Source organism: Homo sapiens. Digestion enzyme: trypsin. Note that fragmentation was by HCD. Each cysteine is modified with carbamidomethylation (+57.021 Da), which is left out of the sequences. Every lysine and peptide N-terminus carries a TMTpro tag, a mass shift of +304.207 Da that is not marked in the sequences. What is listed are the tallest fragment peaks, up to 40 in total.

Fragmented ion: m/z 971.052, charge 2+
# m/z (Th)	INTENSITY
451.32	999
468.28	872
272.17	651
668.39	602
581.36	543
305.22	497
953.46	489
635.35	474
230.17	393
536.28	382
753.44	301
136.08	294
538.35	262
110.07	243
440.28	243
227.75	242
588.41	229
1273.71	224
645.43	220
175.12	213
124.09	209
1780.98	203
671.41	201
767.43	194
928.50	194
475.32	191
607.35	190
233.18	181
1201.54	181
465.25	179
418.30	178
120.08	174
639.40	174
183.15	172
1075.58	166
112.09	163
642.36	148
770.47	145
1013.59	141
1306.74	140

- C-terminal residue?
  It is lysine (K).

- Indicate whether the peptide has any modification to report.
  None.

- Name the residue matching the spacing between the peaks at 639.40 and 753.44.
  The observed gap, 114.04, agrees with the residue mass of asparagine (N), 114.04.

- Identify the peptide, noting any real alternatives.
  #1 YISPYFINTSK (confidence 0.99)

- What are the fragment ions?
  120.08 -> imm. F; 136.08 -> imm. Y; 305.22 -> whole tag; 440.28 -> a1; 451.32 -> y1; 468.28 -> b1; 538.35 -> y2; 581.36 -> b2; 639.40 -> y3; 668.39 -> b3; 753.44 -> y4; 928.50 -> b5; 1013.59 -> y6; 1075.58 -> b6; 1273.71 -> y8

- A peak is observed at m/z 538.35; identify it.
  Ion y2 is the peak at m/z 538.35: the last 2 residues (SK), charge 1+.

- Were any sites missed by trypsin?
  The peptide contains none.

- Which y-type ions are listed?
  y1, y2, y3, y4, y6 and y8.

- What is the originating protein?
  60 kDa heat shock protein, mitochondrial (HSPD1, P10809), residues 223 to 233.